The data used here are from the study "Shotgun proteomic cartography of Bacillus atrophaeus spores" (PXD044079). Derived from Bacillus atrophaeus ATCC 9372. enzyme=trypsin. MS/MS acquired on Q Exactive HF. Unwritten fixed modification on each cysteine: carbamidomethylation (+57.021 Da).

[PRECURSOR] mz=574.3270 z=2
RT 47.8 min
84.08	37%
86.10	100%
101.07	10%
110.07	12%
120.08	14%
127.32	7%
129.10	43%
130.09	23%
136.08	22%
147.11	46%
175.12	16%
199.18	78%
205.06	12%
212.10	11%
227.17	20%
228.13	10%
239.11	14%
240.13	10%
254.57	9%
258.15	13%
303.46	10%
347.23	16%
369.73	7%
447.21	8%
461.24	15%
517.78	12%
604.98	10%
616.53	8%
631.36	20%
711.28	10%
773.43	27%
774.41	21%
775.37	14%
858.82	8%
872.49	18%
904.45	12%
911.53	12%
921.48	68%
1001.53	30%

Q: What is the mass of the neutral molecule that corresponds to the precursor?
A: (m/z − 1.00728) × 2 = 1146.639 Da.

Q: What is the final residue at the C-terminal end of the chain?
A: Lysine, symbol K.

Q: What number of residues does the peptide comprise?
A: Its length is 10 residues.

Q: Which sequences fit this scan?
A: LIFGRGEVEK
Reliability: confident

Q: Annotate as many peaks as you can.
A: 147.11 y1 | 774.41 y7 | 921.48 y8 | 461.24 y8 2+ | 517.78 y9 2+ | 227.17 b2 | 773.43 b7 | 872.49 b8 | 1001.53 b9 | 129.10 y1-H2O | 130.09 y1-NH3 | 258.15 y2-H2O | 904.45 y8-NH3 | 199.18 a2 | 84.08 immonium K-NH3 | 86.10 immonium L/I | 120.08 immonium F